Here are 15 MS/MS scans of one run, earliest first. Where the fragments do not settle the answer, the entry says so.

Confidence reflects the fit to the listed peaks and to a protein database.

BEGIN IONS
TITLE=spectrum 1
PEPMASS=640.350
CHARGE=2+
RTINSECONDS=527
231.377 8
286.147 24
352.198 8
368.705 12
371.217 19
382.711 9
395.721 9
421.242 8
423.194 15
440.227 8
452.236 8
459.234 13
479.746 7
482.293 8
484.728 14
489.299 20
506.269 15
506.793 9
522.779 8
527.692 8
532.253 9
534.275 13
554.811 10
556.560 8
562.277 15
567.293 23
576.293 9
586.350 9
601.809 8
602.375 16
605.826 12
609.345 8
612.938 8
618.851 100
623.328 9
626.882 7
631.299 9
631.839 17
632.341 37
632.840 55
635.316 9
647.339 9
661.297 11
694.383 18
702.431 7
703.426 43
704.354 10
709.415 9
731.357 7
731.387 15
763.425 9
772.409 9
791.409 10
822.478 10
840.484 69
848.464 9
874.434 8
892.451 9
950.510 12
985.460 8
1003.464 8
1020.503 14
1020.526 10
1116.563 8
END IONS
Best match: GPNK(+43.01)HTLTQIK
Confidence: 85%
Molecular formula: C55H94N18O17
Intensity explained: 30%
Order not shown by the fragments: G1-K4
Fragment matches: b4-NH3 at 423.194, b4 at 440.227, y4 at 489.299, y9-NH3 2+ at 554.811, b10 2+ at 567.293, y5 at 602.375, precursor-NH3 2+ at 631.839, b6-NH3 at 661.297, y6 at 703.426, b7 at 791.409, y7-H2O at 822.478, y7 at 840.484, b8-H2O at 874.434, b8 at 892.451, b9 at 1020.526, b10-NH3 at 1116.563

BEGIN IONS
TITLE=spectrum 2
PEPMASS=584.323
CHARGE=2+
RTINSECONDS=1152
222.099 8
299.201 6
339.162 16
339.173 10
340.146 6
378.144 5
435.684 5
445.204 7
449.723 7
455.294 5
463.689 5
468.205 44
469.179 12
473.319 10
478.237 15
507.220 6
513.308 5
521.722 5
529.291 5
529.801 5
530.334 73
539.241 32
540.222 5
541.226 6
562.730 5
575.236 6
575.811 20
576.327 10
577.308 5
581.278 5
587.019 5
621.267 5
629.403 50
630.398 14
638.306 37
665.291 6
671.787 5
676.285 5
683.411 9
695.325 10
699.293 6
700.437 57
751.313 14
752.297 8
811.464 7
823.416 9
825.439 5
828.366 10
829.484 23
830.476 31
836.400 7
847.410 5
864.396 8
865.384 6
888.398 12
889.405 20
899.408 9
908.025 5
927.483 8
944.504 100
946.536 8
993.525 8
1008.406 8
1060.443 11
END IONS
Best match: unassigned

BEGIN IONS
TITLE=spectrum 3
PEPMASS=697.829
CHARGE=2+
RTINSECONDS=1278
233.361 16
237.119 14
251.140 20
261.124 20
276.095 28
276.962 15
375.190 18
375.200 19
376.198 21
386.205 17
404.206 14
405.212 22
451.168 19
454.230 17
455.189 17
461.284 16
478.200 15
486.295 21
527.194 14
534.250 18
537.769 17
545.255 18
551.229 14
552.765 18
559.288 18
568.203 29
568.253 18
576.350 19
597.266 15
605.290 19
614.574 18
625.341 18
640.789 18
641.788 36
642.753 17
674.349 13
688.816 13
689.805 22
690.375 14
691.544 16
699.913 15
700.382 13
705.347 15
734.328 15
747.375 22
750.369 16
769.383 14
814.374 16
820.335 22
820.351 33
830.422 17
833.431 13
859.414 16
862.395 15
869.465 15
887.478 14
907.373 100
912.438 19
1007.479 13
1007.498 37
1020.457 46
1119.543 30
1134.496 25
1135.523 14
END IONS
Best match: LFNISGHVNHPC(+57.02)
Confidence: 85%
Molecular formula: C61H91N19O17S
Intensity explained: 27%
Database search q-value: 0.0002
Order not shown by the fragments: L1-F2, G6-H7, N9-H10, P11-C12
Fragment matches: y2 at 276.095, b3 at 375.200, b7-H2O 2+ at 376.198, y4 at 527.194, precursor-H2O 2+ at 688.816, b7 at 769.383, y7 at 820.351, y8 at 907.373, y9 at 1020.457, b10 at 1119.543, y10 at 1134.496

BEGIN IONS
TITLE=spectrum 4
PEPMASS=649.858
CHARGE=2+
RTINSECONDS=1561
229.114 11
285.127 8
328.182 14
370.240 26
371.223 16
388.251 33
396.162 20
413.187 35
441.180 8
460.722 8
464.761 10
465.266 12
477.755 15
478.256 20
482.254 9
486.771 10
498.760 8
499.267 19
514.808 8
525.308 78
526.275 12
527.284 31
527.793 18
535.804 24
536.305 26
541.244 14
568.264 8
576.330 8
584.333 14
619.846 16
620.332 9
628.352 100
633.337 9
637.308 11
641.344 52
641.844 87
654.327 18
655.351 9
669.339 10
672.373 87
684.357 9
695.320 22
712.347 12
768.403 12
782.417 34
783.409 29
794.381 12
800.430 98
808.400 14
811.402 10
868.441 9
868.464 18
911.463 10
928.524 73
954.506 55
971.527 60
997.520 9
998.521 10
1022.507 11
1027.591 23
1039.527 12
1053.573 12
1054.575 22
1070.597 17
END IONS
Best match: DLVK(+43.01)QFHQIK
Confidence: 90%
Molecular formula: C59H95N17O16
Intensity explained: 51%
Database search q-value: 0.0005
Order not shown by the fragments: D1-L2, I9-K10
Fragment matches: b2 at 229.114, b3 at 328.182, y3-H2O at 370.240, y3-NH3 at 371.223, y3 at 388.251, internal-QFH at 413.187, y7-NH3 2+ at 477.755, b4-NH3 at 482.254, y4 at 525.308, y8-NH3 2+ at 527.284, y8 2+ at 535.804, y8 2+ 13C at 536.305, internal-QFHQ at 541.244, precursor-NH3 2+ at 641.344, y5-NH3 at 655.351, y5 at 672.373, y6-NH3 at 783.409, y6 at 800.430, b7 at 911.463, y7-NH3 at 954.506, y7 at 971.527, b8 at 1039.527, y8-NH3 at 1053.573, y8 at 1070.597

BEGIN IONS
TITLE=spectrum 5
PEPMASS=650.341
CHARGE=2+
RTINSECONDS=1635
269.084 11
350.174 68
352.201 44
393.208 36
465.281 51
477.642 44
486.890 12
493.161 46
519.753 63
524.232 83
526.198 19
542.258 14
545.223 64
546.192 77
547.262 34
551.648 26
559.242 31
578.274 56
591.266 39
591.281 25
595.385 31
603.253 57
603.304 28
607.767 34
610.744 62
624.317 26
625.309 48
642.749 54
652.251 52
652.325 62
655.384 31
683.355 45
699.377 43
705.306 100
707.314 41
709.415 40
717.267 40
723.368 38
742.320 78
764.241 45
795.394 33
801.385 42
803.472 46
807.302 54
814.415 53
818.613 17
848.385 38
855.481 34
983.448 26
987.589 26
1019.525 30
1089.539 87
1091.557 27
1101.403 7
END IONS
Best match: PLASLLNNTDNK
Confidence: 55%
Fragment matches: y5 at 591.266, y6 at 705.306, b7 at 709.415, y10 at 1089.539

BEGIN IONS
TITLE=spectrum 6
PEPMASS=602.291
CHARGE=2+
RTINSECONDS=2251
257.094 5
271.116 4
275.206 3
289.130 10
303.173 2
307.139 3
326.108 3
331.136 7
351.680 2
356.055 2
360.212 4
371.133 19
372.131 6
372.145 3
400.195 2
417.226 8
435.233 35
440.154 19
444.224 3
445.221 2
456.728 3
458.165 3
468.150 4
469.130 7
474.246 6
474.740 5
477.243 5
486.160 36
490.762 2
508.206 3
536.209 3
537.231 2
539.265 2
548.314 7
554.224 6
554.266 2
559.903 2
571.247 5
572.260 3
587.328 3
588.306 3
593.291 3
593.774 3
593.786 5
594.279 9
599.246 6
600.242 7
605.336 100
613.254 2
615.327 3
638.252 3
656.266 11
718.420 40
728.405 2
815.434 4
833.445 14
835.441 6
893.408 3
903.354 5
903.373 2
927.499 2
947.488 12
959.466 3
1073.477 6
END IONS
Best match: C(+39.99)LNDIGIC(+57.02)KK
Confidence: 75%
Fragment matches: b2 at 257.094, y2 at 275.206, internal-C(+57.02)K at 289.130, y5 2+ at 303.173, b3 at 371.133, y7 2+ at 417.226, y3 at 435.233, internal-IGIC(+57.02) at 444.224, a4 at 458.165, b4-H2O at 468.150, b4-NH3 at 469.130, y8 2+ at 474.246, b4 at 486.160, y4 at 548.314, a5 at 571.247, y5-NH3 at 588.306, precursor-H2O 2+ at 593.291, precursor-NH3 2+ at 593.774, b5 at 599.246, y5 at 605.336, b6-H2O at 638.252, b6 at 656.266, y6 at 718.420, y7-H2O at 815.434, y7 at 833.445, y8 at 947.488

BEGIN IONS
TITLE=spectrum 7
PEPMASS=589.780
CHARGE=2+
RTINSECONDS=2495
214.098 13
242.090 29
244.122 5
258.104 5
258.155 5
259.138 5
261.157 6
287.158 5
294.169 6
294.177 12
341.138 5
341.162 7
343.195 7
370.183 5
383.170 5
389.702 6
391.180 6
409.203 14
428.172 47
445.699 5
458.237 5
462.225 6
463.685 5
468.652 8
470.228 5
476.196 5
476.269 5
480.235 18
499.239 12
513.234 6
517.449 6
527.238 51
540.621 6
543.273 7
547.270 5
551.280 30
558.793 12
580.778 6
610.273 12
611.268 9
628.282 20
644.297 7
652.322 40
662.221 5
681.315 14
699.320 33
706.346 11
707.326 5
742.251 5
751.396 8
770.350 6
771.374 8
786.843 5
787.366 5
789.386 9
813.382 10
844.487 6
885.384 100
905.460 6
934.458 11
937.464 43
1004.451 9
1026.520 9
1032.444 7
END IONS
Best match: not identified

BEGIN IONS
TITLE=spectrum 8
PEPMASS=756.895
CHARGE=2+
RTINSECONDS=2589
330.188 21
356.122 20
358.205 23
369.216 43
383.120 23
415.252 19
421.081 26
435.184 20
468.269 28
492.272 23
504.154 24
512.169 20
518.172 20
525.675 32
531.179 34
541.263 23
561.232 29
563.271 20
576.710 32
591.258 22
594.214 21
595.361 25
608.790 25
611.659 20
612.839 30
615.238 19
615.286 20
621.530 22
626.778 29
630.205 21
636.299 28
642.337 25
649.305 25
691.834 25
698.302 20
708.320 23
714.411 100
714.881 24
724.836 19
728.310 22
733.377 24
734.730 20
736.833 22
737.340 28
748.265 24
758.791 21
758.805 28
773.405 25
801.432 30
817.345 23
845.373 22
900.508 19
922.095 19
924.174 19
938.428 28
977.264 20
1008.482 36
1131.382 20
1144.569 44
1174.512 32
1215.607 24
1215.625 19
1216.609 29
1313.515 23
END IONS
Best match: SPLAN(+0.98)EVSPETVLR
Confidence: 65%
Fragment matches: b4 at 369.216, y6 at 714.411, y7 at 801.432, y8 at 900.508, y10 at 1144.569, y11 at 1215.625

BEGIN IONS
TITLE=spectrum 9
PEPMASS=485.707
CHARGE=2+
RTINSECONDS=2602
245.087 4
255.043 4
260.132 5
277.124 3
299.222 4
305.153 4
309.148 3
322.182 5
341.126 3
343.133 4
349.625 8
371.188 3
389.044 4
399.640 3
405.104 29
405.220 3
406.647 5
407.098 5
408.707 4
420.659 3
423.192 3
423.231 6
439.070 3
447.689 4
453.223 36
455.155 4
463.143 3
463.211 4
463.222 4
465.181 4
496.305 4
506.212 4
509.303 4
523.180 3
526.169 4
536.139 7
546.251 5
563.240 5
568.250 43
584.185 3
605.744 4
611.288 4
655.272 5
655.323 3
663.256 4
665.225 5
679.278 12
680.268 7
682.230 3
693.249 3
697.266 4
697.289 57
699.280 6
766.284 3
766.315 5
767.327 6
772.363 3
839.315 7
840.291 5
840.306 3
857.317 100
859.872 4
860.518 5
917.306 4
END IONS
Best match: LC(+57.02)EDMFR
Confidence: 99%
Molecular formula: C40H63N11O13S2
Intensity explained: 60%
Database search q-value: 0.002
Order not shown by the fragments: F6-R7
Fragment matches: y2 at 322.182, internal-C(+57.02)ED at 405.104, y3 at 453.223, internal-EDMF at 523.180, internal-C(+57.02)EDM at 536.139, y4 at 568.250, y5-H2O at 679.278, y5-NH3 at 680.268, y5 at 697.289, y6-H2O at 839.315, y6-NH3 at 840.291, y6 at 857.317

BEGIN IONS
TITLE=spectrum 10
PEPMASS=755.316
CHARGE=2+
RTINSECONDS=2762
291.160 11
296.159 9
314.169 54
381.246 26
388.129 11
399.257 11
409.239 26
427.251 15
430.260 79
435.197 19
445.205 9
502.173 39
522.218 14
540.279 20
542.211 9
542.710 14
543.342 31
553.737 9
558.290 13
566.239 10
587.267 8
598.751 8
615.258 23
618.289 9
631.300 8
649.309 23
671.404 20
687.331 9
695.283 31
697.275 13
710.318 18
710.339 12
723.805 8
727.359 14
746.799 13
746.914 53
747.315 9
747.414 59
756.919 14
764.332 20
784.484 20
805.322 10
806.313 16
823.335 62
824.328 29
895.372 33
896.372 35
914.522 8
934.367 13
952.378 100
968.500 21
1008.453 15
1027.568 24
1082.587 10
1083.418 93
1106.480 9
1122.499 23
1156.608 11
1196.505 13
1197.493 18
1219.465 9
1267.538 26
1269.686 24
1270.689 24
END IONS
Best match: C(+39.99)MINLMDKDDSGK
Confidence: 70%
Fragment matches: y3 at 291.160, b3 at 388.129, b4 at 502.173, b5 at 615.258, y11 2+ at 618.289, y6-H2O at 631.300, y6 at 649.309, precursor-NH3 2+ at 746.799, y7-NH3 at 747.315, y7 at 764.332, y8 at 895.372, y8 13C at 896.372, y9 at 1008.453, y10 at 1122.499, b10 at 1219.465

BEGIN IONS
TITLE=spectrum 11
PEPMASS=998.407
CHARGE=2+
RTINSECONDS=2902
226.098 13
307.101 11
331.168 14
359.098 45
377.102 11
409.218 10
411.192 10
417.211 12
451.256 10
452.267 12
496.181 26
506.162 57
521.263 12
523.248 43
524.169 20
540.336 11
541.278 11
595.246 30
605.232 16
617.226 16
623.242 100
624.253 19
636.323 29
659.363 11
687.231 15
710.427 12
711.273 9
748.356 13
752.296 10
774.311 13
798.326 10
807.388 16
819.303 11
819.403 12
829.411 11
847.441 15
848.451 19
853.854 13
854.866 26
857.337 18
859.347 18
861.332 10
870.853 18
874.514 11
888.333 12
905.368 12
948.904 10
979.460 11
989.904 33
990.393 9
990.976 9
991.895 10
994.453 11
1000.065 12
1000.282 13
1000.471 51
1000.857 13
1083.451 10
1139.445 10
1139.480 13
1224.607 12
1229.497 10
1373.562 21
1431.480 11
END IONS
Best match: C(+57.02)ESFVFSGC(+57.02)DGNLN(+0.98)NFK
Confidence: 50%
Competing matches: C(+57.02)ESFVFSGC(+57.02)DGNLNN(+0.98)FK (30%)
Fragment matches (top candidate): b3-H2O at 359.098, b3 at 377.102, a4 at 496.181, b4-H2O at 506.162, y4 at 523.248, b4 at 524.169, a5 at 595.246, b5-H2O at 605.232, b5 at 623.242, y5 at 636.323, b6-H2O at 752.296, y7 at 807.388, y15 2+ at 853.854, b7 at 857.337, precursor-NH3 2+ at 989.904, y10 at 1139.480, y12 at 1373.562

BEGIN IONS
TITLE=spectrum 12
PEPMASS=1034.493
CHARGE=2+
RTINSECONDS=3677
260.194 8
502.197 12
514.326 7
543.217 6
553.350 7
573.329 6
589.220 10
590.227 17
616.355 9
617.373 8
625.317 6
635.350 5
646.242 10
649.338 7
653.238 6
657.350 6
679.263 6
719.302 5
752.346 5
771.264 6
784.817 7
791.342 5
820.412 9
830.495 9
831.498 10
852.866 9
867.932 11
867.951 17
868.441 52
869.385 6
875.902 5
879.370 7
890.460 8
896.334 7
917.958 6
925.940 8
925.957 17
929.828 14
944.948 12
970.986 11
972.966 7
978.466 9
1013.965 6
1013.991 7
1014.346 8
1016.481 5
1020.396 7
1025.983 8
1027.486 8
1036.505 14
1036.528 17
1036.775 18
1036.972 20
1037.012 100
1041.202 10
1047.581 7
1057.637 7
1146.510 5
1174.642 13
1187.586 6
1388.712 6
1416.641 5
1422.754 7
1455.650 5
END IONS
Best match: SMDPASGYSN(+0.98)NITIDQILK
Confidence: 45%
Competing matches: SMDPASGYSNN(+0.98)ITIDQILK (45%)
Fragment matches (top candidate): y2 at 260.194, b5 at 502.197, b6 at 589.220, y5 at 616.355, b7 at 646.242, y7 at 830.495, y16 2+ at 867.951, b9 at 896.334, precursor-NH3 2+ at 1025.983, y9 at 1057.637, y12 at 1422.754

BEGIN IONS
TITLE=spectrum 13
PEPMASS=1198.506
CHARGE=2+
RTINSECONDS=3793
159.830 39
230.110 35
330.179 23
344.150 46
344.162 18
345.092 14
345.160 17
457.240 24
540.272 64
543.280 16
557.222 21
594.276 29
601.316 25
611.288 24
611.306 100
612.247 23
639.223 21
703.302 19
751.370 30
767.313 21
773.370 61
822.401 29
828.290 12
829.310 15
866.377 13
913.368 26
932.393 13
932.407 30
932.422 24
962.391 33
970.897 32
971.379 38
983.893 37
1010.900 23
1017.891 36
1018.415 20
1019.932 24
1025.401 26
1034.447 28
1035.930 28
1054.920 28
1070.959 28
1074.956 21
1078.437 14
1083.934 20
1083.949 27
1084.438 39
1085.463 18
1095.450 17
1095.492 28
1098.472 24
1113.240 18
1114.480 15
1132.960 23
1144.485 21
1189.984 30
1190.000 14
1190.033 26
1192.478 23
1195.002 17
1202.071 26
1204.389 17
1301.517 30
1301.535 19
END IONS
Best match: NLTPNAPNMC(+57.02)GMYC(+57.02)SDLLNPN
Confidence: 90%
Molecular formula: C98H154N28O34S4
Intensity explained: 24%
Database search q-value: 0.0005
Order not shown by the fragments: N1-N5, P7-N8, M9-M12, C14-L17, P20-N21
Fragment matches: y2 at 230.110, y3 at 344.162, y4 at 457.240, b5 at 540.272, b6-NH3 at 594.276, b6 at 611.306, b8 at 822.401, y8 at 932.407, y9-NH3 at 1078.437, y9 at 1095.492, precursor-NH3 2+ at 1190.000, b12 at 1301.535

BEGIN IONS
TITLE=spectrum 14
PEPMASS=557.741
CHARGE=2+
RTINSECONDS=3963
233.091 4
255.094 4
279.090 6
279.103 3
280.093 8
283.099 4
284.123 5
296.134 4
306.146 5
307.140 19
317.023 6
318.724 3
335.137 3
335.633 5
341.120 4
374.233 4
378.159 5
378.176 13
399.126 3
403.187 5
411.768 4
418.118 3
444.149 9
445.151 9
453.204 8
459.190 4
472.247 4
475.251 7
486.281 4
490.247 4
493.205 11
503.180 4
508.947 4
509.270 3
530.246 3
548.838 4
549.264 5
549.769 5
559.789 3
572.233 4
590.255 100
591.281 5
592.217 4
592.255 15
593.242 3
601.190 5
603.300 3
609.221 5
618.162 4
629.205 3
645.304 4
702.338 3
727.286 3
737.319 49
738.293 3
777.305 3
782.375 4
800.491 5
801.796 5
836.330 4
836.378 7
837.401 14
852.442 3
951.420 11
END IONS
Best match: YDVFPDAC(+57.02)K
Confidence: 99%
Molecular formula: C50H71N11O16S
Intensity explained: 50%
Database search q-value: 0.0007
Order not shown by the fragments: C8-K9
Fragment matches: b2 at 279.090, internal-PDA at 284.123, y2 at 307.140, b3 at 378.159, y3 at 378.176, internal-PDAC(+57.02) at 444.149, y4 at 493.205, y5-H2O at 572.233, y5 at 590.255, b6 at 737.319, y7 at 836.378, y8 at 951.420

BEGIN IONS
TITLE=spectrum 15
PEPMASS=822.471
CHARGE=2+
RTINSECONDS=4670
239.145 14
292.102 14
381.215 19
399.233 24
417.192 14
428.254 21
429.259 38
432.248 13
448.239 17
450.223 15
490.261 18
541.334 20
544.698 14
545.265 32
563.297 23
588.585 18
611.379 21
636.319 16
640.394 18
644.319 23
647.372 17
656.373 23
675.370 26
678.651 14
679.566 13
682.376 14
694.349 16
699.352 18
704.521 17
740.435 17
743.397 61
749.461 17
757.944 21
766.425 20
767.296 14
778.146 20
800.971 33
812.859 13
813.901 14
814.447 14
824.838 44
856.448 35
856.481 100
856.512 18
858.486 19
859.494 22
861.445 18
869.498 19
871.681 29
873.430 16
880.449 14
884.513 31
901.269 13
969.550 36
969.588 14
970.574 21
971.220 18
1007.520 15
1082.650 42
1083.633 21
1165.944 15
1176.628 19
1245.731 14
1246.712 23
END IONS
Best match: NLK(+43.01)YLLLSDLPGVR
Confidence: 85%
Molecular formula: C75H126N20O21
Intensity explained: 32%
Order not shown by the fragments: N1-K3, P11-R14
Fragment matches: b3-H2O at 381.215, b3 at 399.233, y4 at 428.254, y5 at 541.334, b4-NH3 at 545.265, y6 at 656.373, b5 at 675.370, y7 at 743.397, y8 at 856.481, b7-NH3 at 884.513, y9 at 969.588, b8-H2O at 970.574, y10 at 1082.650, y11 at 1245.731

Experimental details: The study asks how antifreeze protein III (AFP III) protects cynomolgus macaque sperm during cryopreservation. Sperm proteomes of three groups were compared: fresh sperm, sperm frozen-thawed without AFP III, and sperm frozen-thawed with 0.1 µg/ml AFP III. Cleavage enzyme: trypsin. Mass spectrometer used: timsTOF Pro.